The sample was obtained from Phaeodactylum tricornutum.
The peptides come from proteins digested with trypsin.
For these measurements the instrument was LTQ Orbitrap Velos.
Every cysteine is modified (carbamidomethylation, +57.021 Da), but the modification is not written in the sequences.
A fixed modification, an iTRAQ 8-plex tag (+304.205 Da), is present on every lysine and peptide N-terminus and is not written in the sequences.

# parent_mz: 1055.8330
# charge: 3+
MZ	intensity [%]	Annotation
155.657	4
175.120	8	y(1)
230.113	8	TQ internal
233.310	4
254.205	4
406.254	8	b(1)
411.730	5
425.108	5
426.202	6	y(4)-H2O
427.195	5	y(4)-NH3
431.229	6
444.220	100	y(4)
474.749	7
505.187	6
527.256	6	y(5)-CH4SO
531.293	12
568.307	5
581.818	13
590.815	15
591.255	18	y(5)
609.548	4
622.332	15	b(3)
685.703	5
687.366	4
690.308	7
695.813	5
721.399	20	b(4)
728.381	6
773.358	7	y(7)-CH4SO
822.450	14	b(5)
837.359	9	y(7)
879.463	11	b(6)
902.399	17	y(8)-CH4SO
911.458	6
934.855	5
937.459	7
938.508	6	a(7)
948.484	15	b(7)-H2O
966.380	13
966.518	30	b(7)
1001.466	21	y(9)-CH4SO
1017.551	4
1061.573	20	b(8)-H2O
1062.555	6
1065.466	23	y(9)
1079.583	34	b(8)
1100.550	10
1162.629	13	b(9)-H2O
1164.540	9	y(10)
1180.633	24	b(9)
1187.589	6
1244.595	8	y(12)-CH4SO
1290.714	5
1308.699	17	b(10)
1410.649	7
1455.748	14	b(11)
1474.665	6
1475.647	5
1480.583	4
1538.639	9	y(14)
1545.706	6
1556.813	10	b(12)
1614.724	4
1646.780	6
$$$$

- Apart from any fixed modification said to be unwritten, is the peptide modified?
  Affirmative: oxidation on M21 and oxidation on M23.

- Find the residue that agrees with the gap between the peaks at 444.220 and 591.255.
  Measured gap 147.035 versus residue mass 147.035: a match to methionine (M) with oxidation.

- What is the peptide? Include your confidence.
  TTDVTGSITQFTADDGSVVEM[Oxidation]VM[Oxidation]PGDR
Reliability: 99%
Other contenders: none in contention

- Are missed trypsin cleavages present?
  Count: 0.

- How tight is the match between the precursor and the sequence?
  The error is -0.8 ppm relative to the theoretical m/z of 1055.8338.

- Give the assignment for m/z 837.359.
  m/z 837.359: y(7), the last 7 residues (MVMPGDR), charge 1+.